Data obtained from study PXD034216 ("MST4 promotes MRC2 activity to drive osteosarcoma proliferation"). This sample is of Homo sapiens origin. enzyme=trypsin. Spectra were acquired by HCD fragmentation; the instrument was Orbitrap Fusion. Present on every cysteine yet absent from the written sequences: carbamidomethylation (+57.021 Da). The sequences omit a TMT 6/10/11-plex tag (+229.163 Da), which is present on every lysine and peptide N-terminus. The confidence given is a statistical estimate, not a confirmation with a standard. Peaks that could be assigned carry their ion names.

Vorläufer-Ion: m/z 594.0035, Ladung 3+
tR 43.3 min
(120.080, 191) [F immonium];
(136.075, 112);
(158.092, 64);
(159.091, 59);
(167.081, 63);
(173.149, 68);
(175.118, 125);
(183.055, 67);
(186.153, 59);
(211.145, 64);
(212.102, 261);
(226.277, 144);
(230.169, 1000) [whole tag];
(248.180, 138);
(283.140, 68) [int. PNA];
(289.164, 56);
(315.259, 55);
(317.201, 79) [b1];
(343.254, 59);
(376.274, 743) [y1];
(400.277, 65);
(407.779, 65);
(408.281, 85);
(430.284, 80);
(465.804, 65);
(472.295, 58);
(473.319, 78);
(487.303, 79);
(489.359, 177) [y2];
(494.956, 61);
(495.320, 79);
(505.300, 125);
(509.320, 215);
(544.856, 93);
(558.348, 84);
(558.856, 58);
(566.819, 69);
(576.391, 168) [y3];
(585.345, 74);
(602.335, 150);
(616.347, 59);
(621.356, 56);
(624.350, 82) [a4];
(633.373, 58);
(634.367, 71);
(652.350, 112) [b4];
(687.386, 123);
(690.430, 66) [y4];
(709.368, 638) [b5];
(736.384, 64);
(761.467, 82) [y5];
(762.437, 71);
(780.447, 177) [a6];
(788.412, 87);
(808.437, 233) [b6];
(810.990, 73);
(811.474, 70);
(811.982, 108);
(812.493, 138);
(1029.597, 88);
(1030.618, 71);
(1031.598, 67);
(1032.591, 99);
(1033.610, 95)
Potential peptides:
- STSFGVPNANSIK 99%
Calculated mass: 1778.9932 Da
Precursor error: -2.6 ppm
Backbone bonds with an ion: 9 of 12
From protein: Smoothelin (SMTN, P53814)
Residues: 790-802
Protein's organism: Homo sapiens